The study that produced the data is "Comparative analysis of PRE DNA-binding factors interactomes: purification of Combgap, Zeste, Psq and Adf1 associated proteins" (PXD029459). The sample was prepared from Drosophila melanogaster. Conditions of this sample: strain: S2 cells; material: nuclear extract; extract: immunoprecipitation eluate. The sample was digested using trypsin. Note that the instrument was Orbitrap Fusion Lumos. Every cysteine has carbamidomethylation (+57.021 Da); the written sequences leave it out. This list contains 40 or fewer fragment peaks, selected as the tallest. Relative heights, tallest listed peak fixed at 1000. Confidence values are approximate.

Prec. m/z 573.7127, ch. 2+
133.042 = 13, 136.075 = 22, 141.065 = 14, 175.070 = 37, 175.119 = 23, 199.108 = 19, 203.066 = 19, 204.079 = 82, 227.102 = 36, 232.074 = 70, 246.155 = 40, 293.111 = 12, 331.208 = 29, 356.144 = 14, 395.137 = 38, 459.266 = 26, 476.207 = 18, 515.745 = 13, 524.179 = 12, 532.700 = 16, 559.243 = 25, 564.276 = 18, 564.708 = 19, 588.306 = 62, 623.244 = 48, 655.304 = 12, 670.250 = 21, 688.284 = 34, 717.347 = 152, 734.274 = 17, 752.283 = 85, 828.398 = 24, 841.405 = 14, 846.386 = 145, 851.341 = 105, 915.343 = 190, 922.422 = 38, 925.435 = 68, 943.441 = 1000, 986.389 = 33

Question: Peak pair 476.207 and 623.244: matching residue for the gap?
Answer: That is a gap of 147.037, so it matches methionine (M) with oxidation (residue mass 147.035).

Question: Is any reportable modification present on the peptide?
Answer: Yes, modified as follows: oxidation on M5.

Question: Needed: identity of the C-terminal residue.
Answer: Arginine (R).

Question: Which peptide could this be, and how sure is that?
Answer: CAYEM(ox)DDAR (99%)

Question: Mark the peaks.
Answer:
- 915.343: y7
- 752.283: y6
- 204.079: a2
- 232.074: b2
- 623.244: y5
- 246.155: y2
- 395.137: b3
- 688.284: y6-CH4SO
- 986.389: y8
- 559.243: y5-CH4SO
- 175.119: y1
- 136.075: immonium Y
- 564.708: precursor-H2O++
- 476.207: y4
- 734.274: y6-H2O
- 133.042: a1
- 524.179: b4

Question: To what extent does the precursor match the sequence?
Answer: Computed m/z 573.7132, giving -0.8 ppm error.

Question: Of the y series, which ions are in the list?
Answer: y1, y2, y4, y5, y6, y7 and y8.

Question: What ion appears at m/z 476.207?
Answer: m/z 476.207 is assigned as y4, that is, the last 4 residues (DDAR), charge 1+.